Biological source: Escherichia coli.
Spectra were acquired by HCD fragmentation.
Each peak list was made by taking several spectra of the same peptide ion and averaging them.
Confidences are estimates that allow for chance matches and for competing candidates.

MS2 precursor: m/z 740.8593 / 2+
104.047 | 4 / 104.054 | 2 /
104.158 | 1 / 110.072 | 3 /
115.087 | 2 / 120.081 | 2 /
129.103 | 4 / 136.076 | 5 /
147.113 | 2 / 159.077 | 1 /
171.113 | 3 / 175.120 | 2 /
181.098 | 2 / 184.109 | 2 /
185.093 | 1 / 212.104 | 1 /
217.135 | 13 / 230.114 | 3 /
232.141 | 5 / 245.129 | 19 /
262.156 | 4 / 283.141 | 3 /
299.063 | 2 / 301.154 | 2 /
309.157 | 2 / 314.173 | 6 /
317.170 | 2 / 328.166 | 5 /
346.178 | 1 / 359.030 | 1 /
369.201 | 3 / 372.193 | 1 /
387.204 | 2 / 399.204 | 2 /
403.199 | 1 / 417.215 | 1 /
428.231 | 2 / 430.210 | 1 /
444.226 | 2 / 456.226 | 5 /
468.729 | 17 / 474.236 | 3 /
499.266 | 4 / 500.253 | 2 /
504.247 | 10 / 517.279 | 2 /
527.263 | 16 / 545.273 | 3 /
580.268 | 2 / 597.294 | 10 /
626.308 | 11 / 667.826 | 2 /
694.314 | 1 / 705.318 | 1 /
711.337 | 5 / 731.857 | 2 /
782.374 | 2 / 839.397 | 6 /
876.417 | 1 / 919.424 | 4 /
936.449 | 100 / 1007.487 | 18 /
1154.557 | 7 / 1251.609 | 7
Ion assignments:
  104.054 M immonium
  110.072 H immonium
  120.081 F immonium
  159.077 int(GT)
  175.120 y1
  212.104 b3-H2O
  217.135 int(PF-CO)
  230.114 b3
  232.141 y2
  245.129 int(PF)
  283.141 int(ANP)
  309.157 b4-H2O
  328.166 int(TPF-H2O)
  346.178 int(TPF)
  369.201 y3
  403.199 int(GTPF)
  417.215 int(TPFA)
  456.226 b5-H2O
  468.729 y9^2
  474.236 b5
  504.247 y10^2
  517.279 a6
  527.263 b6-H2O
  545.273 b6
  580.268 y5-NH3
  597.294 y5
  626.308 y12^2
  667.826 y13-H2O^2
  694.314 y6-NH3
  711.337 y6
  731.857 parent-H2O^2
  782.374 y7
  839.397 y8
  919.424 y9-NH3
  936.449 y9
  1007.487 y10
  1154.557 y11
  1251.609 y12
Best candidate: AGTPFAPGANPMHGR
How sure: high
Calculated mass: 1479.7041 Da
Organism: Escherichia coli